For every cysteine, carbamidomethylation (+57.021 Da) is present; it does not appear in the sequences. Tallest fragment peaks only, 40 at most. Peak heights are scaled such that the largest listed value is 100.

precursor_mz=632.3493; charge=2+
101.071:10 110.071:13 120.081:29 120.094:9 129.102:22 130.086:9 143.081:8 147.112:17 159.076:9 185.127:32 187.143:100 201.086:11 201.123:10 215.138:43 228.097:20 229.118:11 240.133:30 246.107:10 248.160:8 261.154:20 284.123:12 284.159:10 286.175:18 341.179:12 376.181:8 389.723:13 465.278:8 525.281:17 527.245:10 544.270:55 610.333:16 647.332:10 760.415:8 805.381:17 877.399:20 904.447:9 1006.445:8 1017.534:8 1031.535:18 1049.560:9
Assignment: TIAAELAENR(+10)R(+10)
Reliability: 99%
Modified residues: a heavy SILAC label on R10 and a heavy SILAC label on R11; Error: -0.4 ppm; Matched intensity: 34%; Protein match: Myb/SANT-like DNA-binding domain-containing protein 7 (MSANTD7, A0A1W2PQ72); Taxon: Homo sapiens
Annotation: 185.127 (y1), 465.278 (y3), 389.723 (y6++), 1049.560 (y9), 525.281 (y9++), 215.138 (b2), 286.175 (b3), 187.143 (a2)

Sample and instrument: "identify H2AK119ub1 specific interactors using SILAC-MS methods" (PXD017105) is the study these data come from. The sample material stems from Homo sapiens. Experimental condition: strain: HEK293T; material: nuclear extract pull-down; extract: mononucleosome pull-down, in-gel digest; bait: H2AK119ub1 mononucleosome and unmodified H2A mononucleosome mixed. Digestion protease: trypsin. Instrument and fragmentation method: Q Exactive, HCD.